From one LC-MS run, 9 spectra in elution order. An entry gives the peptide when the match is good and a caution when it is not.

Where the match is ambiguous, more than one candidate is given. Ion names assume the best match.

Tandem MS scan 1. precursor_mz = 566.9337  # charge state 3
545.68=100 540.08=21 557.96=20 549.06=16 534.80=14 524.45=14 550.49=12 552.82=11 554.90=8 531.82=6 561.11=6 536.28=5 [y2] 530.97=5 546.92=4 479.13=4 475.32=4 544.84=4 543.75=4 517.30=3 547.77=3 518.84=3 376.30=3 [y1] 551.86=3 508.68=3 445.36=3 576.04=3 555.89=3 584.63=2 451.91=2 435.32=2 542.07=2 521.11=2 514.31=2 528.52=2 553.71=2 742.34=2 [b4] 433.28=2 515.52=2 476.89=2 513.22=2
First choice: [+229.1629]-DM[+15.9949]LHC[+57.0215]NM[+15.9949]C[+57.0215]K[+229.1629] (fairly confident, 90%)
Monoisotopic mass: 1697.7763 Da
Cleavages seen: 3 of 8
Taxon: Homo sapiens
Neutral mass: 1697.779 Da

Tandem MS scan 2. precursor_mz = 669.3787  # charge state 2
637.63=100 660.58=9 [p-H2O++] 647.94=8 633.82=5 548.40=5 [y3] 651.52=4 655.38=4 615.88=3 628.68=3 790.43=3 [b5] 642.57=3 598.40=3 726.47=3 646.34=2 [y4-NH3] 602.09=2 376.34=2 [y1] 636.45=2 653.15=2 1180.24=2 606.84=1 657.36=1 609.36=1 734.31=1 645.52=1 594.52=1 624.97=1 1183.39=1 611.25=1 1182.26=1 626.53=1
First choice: [+229.1629]-M[+15.9949]NIADTAK[+229.1629] (fairly confident, 90%)
Monoisotopic mass: 1336.7426 Da
Cleavages seen: 2 of 7
Taxon: Homo sapiens
Neutral mass: 1336.743 Da

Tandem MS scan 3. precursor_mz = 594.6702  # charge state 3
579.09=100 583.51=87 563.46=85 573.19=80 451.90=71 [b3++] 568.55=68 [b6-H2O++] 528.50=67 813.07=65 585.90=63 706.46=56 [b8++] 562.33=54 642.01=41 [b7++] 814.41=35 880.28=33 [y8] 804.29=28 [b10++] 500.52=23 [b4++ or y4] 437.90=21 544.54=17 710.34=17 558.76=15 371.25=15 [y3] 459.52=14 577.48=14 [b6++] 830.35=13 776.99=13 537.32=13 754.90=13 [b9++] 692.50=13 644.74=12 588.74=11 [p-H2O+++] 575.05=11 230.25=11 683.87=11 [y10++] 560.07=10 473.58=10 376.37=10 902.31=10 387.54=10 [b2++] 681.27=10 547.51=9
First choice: [+229.1629]-WK[+229.1629]EPPGEEPVR (confident, 99%)
Monoisotopic mass: 1780.9878 Da
Cleavages seen: 8 of 10
Taxon: Homo sapiens
Neutral mass: 1780.989 Da

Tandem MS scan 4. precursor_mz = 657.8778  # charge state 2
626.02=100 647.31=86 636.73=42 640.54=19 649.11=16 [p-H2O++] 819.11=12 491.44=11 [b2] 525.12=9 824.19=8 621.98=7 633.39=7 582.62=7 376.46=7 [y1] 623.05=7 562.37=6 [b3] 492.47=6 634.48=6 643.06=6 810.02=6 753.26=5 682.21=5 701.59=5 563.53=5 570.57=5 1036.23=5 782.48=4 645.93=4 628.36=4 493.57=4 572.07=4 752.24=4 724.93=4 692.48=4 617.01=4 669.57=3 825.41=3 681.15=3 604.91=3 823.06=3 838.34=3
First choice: [+229.1629]-M[+15.9949]NAYLTK[+229.1629] (fairly confident, 90%)
Monoisotopic mass: 1313.7419 Da
Cleavages seen: 3 of 6
Taxon: Homo sapiens
Neutral mass: 1313.741 Da

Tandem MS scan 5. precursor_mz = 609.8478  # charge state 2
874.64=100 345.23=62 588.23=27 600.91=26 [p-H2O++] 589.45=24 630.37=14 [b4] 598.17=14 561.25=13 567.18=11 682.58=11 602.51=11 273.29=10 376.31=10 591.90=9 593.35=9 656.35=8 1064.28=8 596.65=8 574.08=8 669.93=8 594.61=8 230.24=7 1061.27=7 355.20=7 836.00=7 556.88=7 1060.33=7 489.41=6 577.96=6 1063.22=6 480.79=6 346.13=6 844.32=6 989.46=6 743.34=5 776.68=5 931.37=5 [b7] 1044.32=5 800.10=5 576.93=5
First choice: [+229.1629]-EITGETALR (leaning, 70%)
Neutral mass: 1217.681 Da

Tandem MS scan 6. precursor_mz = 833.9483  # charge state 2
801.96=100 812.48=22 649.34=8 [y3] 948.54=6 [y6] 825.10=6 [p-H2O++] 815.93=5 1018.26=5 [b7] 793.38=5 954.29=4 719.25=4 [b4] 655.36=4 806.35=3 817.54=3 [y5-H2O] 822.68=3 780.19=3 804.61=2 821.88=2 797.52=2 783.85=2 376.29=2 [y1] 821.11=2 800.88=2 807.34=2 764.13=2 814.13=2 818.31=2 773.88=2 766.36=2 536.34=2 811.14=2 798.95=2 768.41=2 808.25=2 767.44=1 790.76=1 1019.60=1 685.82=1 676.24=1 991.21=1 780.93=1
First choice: [+229.1629]-LM[+15.9949]NDIADIC[+57.0215]K[+229.1629] (fairly confident, 90%)
Monoisotopic mass: 1665.8836 Da
Cleavages seen: 3 of 9
Taxon: Homo sapiens
Neutral mass: 1665.882 Da

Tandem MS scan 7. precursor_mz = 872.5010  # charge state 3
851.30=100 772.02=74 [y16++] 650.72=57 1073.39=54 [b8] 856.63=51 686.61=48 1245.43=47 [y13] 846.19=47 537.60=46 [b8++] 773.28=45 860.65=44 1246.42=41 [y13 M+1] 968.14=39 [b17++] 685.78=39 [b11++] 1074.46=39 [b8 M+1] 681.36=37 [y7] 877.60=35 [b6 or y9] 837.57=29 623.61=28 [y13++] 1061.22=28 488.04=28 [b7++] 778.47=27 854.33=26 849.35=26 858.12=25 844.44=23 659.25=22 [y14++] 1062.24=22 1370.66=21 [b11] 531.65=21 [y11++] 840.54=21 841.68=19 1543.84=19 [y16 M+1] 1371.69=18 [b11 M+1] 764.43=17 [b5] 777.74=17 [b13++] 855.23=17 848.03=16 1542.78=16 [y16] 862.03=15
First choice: [+229.1629]-RPLPALPVPEAPSPSPVPSPAPGR (fairly confident, 90%)
Monoisotopic mass: 2614.4798 Da
Cleavages seen: 7 of 23
Taxon: Homo sapiens
Neutral mass: 2614.481 Da

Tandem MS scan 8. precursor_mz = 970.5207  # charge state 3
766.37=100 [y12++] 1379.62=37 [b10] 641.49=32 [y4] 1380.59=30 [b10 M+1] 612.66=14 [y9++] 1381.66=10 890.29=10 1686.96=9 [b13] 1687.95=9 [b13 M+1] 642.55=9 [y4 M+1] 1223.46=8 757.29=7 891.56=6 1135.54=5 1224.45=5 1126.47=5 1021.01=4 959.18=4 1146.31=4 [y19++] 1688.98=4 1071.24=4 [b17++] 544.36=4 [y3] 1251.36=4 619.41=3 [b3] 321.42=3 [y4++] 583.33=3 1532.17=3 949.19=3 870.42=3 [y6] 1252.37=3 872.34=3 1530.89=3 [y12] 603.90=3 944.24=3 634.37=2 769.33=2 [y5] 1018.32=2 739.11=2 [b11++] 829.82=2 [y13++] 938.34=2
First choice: [+229.1629]-FELPM[+15.9949]GTTEQPPLPQQTQPPAK[+229.1629] (fairly confident, 90%)
Monoisotopic mass: 2908.5410 Da
Cleavages seen: 9 of 21
Taxon: Homo sapiens
Neutral mass: 2908.540 Da

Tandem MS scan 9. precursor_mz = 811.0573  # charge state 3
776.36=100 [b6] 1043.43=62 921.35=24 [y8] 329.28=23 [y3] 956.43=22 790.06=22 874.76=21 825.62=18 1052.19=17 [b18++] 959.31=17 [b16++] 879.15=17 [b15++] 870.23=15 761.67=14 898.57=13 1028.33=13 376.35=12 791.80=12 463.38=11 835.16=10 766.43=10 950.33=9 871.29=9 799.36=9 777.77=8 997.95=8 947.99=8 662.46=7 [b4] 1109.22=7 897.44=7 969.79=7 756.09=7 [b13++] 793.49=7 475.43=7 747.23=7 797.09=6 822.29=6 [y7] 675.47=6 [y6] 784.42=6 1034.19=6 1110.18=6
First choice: [+229.1629]-DGFLGGM[+15.9949]SVNTGEVFC[+57.0215]SVPGR (fairly confident, 90%)
Monoisotopic mass: 2430.1511 Da
Cleavages seen: 7 of 20
Taxon: Homo sapiens
Neutral mass: 2430.150 Da

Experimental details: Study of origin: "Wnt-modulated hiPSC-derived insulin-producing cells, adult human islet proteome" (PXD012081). Species: Homo sapiens. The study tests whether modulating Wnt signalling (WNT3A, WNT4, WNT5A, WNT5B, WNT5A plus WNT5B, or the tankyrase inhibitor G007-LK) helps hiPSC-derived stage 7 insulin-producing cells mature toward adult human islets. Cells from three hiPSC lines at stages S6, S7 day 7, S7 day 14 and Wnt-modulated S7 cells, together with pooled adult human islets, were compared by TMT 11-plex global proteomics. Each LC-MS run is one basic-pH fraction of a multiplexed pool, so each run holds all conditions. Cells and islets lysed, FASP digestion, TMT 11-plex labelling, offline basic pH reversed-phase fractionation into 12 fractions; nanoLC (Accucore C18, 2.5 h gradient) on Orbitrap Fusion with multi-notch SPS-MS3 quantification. The proteins underwent trypsin digestion. MS instrument: Orbitrap Fusion | fragmentation: CID. Expect fragment mass errors of up to 0.5 m/z.